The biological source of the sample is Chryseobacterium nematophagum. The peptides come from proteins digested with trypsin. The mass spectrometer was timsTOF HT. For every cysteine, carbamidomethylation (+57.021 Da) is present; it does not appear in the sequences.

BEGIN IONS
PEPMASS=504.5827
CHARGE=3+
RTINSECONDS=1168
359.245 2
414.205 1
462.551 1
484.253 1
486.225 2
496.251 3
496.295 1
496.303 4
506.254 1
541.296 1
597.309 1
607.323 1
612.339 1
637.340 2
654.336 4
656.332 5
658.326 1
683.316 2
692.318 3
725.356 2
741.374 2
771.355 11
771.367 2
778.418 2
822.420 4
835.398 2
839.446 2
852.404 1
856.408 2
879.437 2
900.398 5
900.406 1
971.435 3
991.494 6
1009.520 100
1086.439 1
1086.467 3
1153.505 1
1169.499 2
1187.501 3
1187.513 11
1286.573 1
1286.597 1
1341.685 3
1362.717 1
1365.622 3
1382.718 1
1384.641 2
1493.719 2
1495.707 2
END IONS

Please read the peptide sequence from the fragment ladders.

Precursor at m/z 504.5827 and 3+, hence neutral mass 1510.726 Da.

y series, read from the C-terminus, starting from water plus a proton (19.018):
y? 359.245: +340.227 = a stretch of undetermined residues
y? 496.303: +137.058 = H
y? 656.332: +160.029 = C(+57.02)
y? 771.355: +115.023 = perhaps D
y? 900.398: +129.043 = E
y? 971.435: +71.037 = A
y? 1086.467: +115.032 = D
y? 1187.513: +101.046 = T
y? 1286.573: +99.060 = V
Delta mass, final y ion to intact peptide (MH+): 225.16 = a gap that could be K + P

b-ion series, N-terminus onward, starting at 1.007 (a proton):
b? 541.296: +540.289 = a stretch of undetermined residues
b? 612.339: +71.043 = A
b? 741.374: +129.035 = E
b? 856.408: +115.034 = perhaps D
b? 1153.505: +297.097 = a gap that could be C(+57.02) + H
Whole peptide (MH+, less water) minus the last b ion: 340.22 = a stretch of undetermined residues

Putting the steps together: [225.16 Da]VTDAE[115.034 Da]CH[340.227 Da]. This is not a full sequence.

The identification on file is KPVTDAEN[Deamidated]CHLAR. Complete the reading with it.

225.16 = KP (calculated 225.148)
115.034 = N[Deamidated] (calculated 115.027)
340.227 = LAR (calculated 340.222)
Its calculated mass is 1510.720 Da, and the precursor gives 1510.726.

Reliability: very high, 99%
Labelled peaks: [(1187.513, "y10"), (771.355, "y6"), (656.332, "y5"), (900.398, "y7"), (496.303, "y4"), (971.435, "y8"), (1086.467, "y9"), (692.318, "y12 2+"), (1365.622, "y12-H2O"), (359.245, "y3"), (683.316, "y12-H2O 2+"), (856.408, "b8"), (741.374, "b7"), (1169.499, "y10-H2O"), (486.225, "y8 2+"), (1153.505, "b10"), (1286.573, "y11"), (541.296, "b5"), (612.339, "b6")]